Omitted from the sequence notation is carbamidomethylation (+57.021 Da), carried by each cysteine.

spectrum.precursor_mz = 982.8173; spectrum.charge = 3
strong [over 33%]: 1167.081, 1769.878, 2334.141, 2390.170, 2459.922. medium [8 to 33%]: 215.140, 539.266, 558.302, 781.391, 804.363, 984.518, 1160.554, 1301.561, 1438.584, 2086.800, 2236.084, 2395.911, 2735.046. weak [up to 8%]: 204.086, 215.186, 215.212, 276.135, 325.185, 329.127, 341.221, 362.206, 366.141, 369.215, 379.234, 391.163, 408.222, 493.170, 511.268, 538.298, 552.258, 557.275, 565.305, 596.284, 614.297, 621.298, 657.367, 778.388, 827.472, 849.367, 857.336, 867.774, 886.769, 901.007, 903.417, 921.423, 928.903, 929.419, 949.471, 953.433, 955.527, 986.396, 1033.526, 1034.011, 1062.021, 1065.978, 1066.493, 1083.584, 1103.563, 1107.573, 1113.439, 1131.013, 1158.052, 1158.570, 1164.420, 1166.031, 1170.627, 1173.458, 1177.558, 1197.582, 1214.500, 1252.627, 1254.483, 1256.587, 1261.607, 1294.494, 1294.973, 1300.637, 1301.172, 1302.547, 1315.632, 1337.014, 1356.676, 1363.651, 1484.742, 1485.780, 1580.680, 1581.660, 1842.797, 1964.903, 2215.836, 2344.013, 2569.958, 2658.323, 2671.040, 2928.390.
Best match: GMTGPIGPP(ox)GPAGAP(ox)GDKGESGAQGLVGPTGAR (uncertain)
Assigned peaks:
* 2390.170 = y27
* 1167.081 = y26(2+)
* 1769.878 = y19
* 2236.084 = y25
* 558.302 = y6
* 539.266 = b6-18
* 827.472 = y9
* 657.367 = y7
* 596.284 = b7-18
* 614.297 = b7
* 1062.021 = y24(2+)
* 1170.627 = y13
* 1356.676 = y15
* 1177.558 = b14
* 557.275 = b6
* 1300.637 = y29(2+)
* 1083.584 = y12
* 329.127 = b4-18
* 949.471 = y21(2+)
* 1033.526 = y23(2+)
* 955.527 = y10
* 1158.052 = y26-18(2+)
* 369.215 = int TGPI
* 325.185 = int GPIG
* 1158.570 = y26-17(2+)

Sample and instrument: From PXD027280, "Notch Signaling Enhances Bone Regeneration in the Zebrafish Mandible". The sample is from Danio rerio. Sample details: material: regenerating mandible tissue. The peptides result from digestion with trypsin. Measurements were performed with Q Exactive HF as the instrument. The peak lists were processed by MaxQuant, which moves fragments of known charge to their 1+ m/z.